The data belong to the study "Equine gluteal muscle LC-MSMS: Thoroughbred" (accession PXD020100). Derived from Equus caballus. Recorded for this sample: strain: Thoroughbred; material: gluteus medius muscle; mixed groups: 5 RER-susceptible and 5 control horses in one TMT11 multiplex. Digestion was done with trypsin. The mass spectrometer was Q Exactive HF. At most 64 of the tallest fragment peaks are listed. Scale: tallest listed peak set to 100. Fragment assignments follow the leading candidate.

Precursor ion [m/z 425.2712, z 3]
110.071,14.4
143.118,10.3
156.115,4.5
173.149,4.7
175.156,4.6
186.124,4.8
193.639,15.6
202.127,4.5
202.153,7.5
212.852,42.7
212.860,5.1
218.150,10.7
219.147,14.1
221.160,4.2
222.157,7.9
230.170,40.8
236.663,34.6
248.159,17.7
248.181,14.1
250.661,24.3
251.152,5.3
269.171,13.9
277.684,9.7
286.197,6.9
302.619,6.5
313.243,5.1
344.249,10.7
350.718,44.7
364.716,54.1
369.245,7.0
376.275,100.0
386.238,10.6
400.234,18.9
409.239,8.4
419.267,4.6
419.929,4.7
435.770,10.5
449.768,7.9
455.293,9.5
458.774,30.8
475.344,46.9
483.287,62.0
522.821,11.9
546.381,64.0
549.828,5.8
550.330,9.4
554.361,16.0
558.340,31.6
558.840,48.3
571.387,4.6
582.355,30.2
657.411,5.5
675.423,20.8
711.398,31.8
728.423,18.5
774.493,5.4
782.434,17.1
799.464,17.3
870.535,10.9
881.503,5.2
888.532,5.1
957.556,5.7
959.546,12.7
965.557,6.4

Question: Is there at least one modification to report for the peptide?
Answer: Yes, the peptide bears a TMT 6/10/11-plex tag on the N-terminus and a TMT 6/10/11-plex tag on K7.

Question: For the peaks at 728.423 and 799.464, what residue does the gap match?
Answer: Measured gap 71.041 versus residue mass 71.037: a match to alanine (A).

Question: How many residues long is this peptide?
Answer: 7 residues long.

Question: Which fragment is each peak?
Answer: 376.275: y1 +K(+229.16); 475.344: y2 +V; 546.381: y3 +A; 675.423: y4 +E; 774.493: y5 +V; 888.532: y6 +N; 193.639: b1(2+) +(+229.16)-R; 250.661: b2(2+) +N; 728.423: b4 +VE; 364.716: b4(2+); 799.464: b5 +A; 400.234: b5(2+); 449.768: b6(2+) +V; 657.411: y4-H2O; 435.770: y6-H2O(2+); 483.287: b2-NH3; 582.355: b3-NH3; 711.398: b4-NH3; 782.434: b5-NH3; 881.503: b6-NH3; 571.387: a3; 419.267: parent-H2O(3+); 230.170: tag ion

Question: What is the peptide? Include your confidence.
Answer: (+229.16)-RNVEAVK(+229.16) (99%)

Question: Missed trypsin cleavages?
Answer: Missed cleavage count: 1; located after R1.

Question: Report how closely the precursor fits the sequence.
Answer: The computed m/z is 425.2713; the error is therefore -0.2 ppm.